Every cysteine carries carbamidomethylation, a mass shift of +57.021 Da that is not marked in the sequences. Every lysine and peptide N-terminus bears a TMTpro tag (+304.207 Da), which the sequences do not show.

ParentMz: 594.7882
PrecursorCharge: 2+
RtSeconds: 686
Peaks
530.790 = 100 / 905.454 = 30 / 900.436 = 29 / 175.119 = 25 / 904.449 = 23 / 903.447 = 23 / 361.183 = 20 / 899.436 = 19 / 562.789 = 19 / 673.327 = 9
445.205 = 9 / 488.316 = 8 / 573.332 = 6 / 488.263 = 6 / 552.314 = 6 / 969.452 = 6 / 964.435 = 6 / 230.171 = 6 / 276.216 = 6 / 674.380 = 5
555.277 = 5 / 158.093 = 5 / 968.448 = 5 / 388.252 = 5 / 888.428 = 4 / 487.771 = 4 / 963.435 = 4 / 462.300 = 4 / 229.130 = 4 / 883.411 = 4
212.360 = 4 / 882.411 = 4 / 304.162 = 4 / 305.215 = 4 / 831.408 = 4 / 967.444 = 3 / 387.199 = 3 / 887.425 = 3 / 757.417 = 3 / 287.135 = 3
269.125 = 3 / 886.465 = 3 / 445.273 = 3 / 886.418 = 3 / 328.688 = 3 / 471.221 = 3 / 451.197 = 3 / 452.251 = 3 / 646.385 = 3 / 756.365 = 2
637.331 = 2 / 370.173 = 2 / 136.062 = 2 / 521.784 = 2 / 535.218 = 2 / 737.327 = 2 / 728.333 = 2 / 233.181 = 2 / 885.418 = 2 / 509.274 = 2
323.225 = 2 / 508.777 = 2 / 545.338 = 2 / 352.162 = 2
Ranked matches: {"M[Oxidation]GQTM[Oxidation]ER": "very likely, 90%"}
Modifications: oxidation on M1 and oxidation on M5
Formula: C40[13C]7H82N12[15N]2O17S2
Theoretical neutral mass: 1187.5599 Da
Mass error: +1.6 ppm
Share of listed intensity explained: 21%
Backbone bonds with an ion: 6 of 6
Precursor neutral mass: 1187.562 Da
Fragment annotation: [(175.119, "y1"), (304.162, "y2"), (451.197, "y3"), (737.327, "y6"), (452.251, "b1"), (509.274, "b2"), (637.331, "b3"), (885.418, "b5"), (158.093, "y1-NH3"), (287.135, "y2-NH3"), (387.199, "y3-CH4SO"), (535.218, "y4-NH3"), (673.327, "y6-CH4SO"), (445.273, "b2-CH4SO"), (573.332, "b3-CH4SO"), (674.380, "b4-CH4SO"), (562.789, "precursor-CH4SO^2"), (305.215, "intact tag")]

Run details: The biological material was derived from Mus musculus. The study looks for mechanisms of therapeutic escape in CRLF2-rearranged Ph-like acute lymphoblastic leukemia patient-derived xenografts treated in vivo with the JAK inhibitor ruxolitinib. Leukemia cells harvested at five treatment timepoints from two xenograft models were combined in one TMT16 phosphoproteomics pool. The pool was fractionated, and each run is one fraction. Conditions of this sample: run type: fraction series; material: leukemia cells from xenograft; health: CRLF2-rearranged Ph-like B-cell acute lymphoblastic leukemia; treatment: ruxolitinib in vivo; extract: TiO2 phosphopeptide enrichment; mixed channels: ruxolitinib 0, 3, 7, 28, 56 days in two xenograft models; fraction: 4. For digestion, trypsin was used. How were the spectra acquired? On Q Exactive HF, using HCD.